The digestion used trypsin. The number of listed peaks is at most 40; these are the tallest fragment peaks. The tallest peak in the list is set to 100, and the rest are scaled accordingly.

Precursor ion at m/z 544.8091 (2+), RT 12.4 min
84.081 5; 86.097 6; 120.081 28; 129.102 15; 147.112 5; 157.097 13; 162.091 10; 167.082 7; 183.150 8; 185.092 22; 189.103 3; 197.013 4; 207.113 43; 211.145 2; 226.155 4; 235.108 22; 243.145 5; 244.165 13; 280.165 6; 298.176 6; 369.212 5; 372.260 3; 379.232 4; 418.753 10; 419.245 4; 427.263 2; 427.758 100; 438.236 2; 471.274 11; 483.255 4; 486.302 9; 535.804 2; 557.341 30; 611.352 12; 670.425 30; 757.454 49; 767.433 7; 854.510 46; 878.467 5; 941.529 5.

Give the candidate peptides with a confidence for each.
FSPSLANKPK
Probability correct: 99%

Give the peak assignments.
427.758: y8++, 757.454: y7, 854.510: y8, 207.113: a2, 557.341: y5, 670.425: y6, 120.081: immonium F, 235.108: b2, 185.092: int(SP), 129.102: y1-H2O, 244.165: y2, 157.097: int(SP-CO), 611.352: int(PSLANK), 471.274: y9++, 418.753: y8-H2O++, 486.302: y4, 167.082: int(SP-H2O), 280.165: int(PSL-H2O), 298.176: int(PSL), 86.097: immonium L/I, 243.145: int(NK), 147.112: y1, 84.081: immonium K-NH3, 369.212: int(PSLA), 226.155: y2-H2O, 419.245: y8-NH3++, 379.232: y7++, 483.255: int(PSLAN), 372.260: y3, 535.804: parent-H2O++, 427.263: int(LANK)

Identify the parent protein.
5',5'''-P-1,P-4-tetraphosphate phosphorylase 2 (SMACR_12879, A0A8S8ZGK1), residues 56 to 65.

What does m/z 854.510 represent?
The peak at m/z 854.510 belongs to y8, i.e. the last 8 residues (PSLANKPK), charge 1+.